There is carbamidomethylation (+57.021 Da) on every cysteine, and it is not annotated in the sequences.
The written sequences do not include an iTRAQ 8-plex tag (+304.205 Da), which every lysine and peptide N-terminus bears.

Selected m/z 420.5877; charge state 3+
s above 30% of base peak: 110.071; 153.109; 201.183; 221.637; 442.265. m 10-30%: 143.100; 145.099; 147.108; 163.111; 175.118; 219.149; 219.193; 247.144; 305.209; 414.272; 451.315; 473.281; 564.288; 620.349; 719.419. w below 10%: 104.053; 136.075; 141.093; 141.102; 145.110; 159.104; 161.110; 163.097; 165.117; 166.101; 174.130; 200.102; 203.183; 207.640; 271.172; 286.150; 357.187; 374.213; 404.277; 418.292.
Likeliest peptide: HVVFVAQR [very high]
Modified residues: only the fixed ones; Theoretical neutral mass: 1258.7453 Da; Matched intensity: 55%; Bonds covered: 6 of 7; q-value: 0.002; From protein: 40S ribosomal protein S7 (PCOR1329_LOCUS71120, A0ABN9WW29)
Identified fragments: 110.071 immonium H; 175.118 y1; 200.102 int AQ; 219.149 int VF-CO; 221.637 b1²⁺; 247.144 int VF; 271.172 b2²⁺; 286.150 y2-NH3; 305.209 whole tag; 357.187 y3-NH3; 374.213 y3; 414.272 a1; 442.265 b1; 473.281 y4; 620.349 y5; 719.419 y6

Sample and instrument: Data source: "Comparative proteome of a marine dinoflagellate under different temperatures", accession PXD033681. The sample was prepared from Prorocentrum donghaiense. Sample details: material: cells; medium: K medium in filtered seawater (30 psu); itraq mix: 19, 22, 25 and 28 °C, two biological replicates each. Enzyme used for proteolysis: trypsin. Instrument used: Q Exactive. Fragmentation used: HCD.